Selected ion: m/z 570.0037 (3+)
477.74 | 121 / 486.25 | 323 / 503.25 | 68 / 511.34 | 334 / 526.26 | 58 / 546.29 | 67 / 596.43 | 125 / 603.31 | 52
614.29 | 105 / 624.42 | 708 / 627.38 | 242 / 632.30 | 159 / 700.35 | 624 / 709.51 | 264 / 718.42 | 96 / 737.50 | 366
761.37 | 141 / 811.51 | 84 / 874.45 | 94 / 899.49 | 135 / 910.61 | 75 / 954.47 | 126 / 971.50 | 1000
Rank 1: RLGAIIIPNKEEAQR (prob. 0.90)
Calculated monoisotopic mass: 1706.9792 Da
Mass error: +5.9 ppm
Bond coverage: 6 of 14
Neutral mass: 1706.989 Da
Interpreted peaks: 503.25 y4, 632.30 y5, 874.45 y7, 971.50 y8, 486.25 y8(2+), 511.34 b5, 624.42 b6, 737.50 b7, 614.29 y5-18, 954.47 y8-17, 477.74 y8-17(2+), 709.51 a7

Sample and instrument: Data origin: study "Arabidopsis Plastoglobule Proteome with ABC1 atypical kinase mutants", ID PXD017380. Sample from Arabidopsis thaliana. Sample details: strain: Col-0; time: 2.5 weeks growth; medium: soil, 16 hour photoperiod. Proteins were proteolysed with trypsin. The spectra were recorded on Q Exactive.